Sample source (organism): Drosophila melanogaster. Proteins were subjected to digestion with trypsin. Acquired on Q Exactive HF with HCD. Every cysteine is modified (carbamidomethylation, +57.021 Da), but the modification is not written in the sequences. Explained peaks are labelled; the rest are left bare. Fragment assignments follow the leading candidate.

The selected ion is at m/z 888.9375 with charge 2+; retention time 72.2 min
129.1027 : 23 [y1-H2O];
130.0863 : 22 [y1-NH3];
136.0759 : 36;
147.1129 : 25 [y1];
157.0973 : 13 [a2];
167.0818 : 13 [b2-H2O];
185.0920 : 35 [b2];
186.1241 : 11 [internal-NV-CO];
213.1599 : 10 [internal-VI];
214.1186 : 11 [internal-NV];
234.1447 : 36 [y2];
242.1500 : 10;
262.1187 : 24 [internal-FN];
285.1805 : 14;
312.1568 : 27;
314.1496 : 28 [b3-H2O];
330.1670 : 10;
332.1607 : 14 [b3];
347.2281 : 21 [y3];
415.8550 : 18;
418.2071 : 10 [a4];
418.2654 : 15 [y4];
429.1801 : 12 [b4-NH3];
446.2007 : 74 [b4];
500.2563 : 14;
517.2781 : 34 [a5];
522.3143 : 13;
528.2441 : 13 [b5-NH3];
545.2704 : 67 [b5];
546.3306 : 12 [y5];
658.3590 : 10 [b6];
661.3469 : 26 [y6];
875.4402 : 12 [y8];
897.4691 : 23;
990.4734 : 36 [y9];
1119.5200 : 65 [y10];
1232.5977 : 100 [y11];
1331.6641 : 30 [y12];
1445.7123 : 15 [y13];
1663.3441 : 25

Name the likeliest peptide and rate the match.
PSFNVIEDDVDQALSK
Chance of being right: 99%

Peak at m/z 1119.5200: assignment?
m/z 1119.5200: y10, the last 10 residues (EDDVDQALSK), charge 1+.